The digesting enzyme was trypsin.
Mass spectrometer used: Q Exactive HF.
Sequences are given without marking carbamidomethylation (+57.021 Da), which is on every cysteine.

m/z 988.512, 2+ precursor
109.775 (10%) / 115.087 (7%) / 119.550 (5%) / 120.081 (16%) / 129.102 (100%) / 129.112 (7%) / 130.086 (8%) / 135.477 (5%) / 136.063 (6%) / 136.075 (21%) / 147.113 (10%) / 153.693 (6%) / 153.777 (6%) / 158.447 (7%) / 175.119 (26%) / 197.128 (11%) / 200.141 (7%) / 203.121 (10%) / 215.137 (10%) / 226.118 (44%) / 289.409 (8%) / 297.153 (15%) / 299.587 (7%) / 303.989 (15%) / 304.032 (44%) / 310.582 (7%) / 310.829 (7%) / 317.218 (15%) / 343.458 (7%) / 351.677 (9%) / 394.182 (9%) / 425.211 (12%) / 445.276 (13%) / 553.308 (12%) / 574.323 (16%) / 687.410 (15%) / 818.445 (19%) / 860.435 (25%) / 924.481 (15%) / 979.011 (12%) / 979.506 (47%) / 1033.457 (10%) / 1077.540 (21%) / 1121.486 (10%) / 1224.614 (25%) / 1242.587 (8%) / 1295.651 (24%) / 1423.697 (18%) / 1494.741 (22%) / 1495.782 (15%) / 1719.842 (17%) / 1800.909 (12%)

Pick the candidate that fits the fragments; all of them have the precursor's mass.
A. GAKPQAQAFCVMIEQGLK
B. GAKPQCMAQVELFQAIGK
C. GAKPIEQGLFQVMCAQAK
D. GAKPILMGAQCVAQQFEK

GAKPQAQAFCVMIEQGLK, option A. Matched b and y ions stand at 15 for A, 6 for B, 4 for C and 4 for D.

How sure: 99%
Marked peaks:
imm(F) 120.081
y1-H2O 129.102
y1-NH3 130.086
y1 147.113
internal AK 200.141
internal PQ 226.118
internal PQA 297.153
y3 317.218
internal PQAQ 425.211
y4 445.276
b6 553.308
y5 574.323
y6 687.410
y7 818.445
y15++ 860.435
y16++ 924.481
precursor-H2O++ 979.506
y9 1077.540
y10 1224.614
y11 1295.651
y12 1423.697
y13 1494.741
y15 1719.842